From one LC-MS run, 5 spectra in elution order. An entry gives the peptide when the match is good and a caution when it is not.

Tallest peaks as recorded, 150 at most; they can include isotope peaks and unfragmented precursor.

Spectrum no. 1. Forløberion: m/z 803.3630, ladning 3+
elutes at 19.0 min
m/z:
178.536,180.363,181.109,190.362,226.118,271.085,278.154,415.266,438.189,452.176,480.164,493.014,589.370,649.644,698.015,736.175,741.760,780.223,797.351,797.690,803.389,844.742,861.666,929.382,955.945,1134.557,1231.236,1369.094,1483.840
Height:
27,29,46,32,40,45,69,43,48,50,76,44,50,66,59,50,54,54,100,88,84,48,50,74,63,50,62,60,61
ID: QC(+57.02)AHAGGKPQEWKTDQFC(+57.02)MK selected as M+1, probability 0.60
Peak labels: 271.085 is b2-H2O, 278.154 is y2, 438.189 is y3, 480.164 is b4-NH3, 797.351 is precursor-NH3+++, 797.690 is precursor-NH3+++ isotope, 929.382 is y7, 955.945 is y16++

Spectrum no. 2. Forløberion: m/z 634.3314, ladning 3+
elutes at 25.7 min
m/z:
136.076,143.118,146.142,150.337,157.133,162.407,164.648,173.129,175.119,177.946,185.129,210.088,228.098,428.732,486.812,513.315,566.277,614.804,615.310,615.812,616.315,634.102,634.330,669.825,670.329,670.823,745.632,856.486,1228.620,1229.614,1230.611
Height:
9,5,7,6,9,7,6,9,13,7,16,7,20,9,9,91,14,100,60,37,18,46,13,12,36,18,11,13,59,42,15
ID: GTSLALQPC(+57.02)DNTKPQLR selected as M+2, probability 0.90
PTMs: carbamidomethylation on C9
Formula: C79H135N25O27S
Bond coverage: 5 of 16
Peak labels: 157.133 is internal LA-CO, 175.119 is y1, 185.129 is internal LA, 228.098 is b3-H2O, 513.315 is y4, 566.277 is y9++, 614.804 is y10++, 615.310 is y10++ isotope, 615.812 is y10++ 2nd isotope, 616.315 is y10++ 3rd isotope, 669.825 is y11-H2O++, 670.329 is y11-NH3++, 856.486 is y7, 1228.620 is y10, 1229.614 is y10 isotope, 1230.611 is y10 2nd isotope

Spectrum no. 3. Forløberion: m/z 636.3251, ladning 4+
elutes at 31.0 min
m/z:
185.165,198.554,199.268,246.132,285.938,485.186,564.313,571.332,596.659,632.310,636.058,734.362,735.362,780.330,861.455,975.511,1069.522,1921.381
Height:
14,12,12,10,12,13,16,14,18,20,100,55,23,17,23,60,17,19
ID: VIMRVDFNVPMKDHNITNNQR selected as M+1, probability 0.60
Peak labels: 185.165 is a2, 632.310 is y5, 734.362 is y12++, 861.455 is b7, 975.511 is b8

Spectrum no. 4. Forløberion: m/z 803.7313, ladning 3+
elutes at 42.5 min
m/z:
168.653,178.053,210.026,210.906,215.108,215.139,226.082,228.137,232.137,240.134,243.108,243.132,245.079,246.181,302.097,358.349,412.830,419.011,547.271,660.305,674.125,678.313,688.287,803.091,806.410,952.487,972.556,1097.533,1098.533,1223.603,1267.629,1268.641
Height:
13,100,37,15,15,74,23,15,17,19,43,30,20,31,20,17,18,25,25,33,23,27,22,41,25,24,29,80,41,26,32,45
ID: IENQAAVDEGLAVYQKGMEDVK selected as M+2, probability 0.80; else IEN(+0.98)QAAVDEGLAVYQKGMEDVK selected as M+1, probability 0.05
Peak labels under the best match: 215.139 is a2, 243.132 is b2, 246.181 is y2, 302.097 is internal DEG, 660.305 is y6-H2O, 678.313 is y6, 806.410 is y7, 1097.533 is y9, 1098.533 is y9 isotope, 1267.629 is y11, 1268.641 is y11 isotope

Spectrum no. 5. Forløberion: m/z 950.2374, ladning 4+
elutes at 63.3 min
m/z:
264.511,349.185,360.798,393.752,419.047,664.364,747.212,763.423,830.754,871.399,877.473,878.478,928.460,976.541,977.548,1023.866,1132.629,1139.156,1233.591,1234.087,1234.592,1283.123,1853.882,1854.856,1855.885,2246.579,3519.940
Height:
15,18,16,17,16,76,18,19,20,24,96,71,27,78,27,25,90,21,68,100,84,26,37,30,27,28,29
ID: TGEEWLVTMAEREAHIPSVAEEVVGVVNVTTLSSR selected as M+2, probability 0.90
PTMs: none
Formula: C164H267N45O56S
Bond coverage: 9 of 34
Peak labels: 349.185 is y3, 664.364 is y6, 763.423 is y7, 877.473 is y8, 878.478 is y8 isotope, 976.541 is y9, 977.548 is y9 isotope, 1132.629 is y11, 1233.591 is b22++, 1234.087 is b22++ isotope, 1234.592 is b22++ 2nd isotope, 1283.123 is b23++, 1853.882 is b16

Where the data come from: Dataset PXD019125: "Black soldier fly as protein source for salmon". Species sampled: Salmo salar. The sample: material: skin mucus; time: 7 weeks of feeding. Proteolysis was carried out with trypsin. Instrument = Q Exactive; fragmentation = HCD.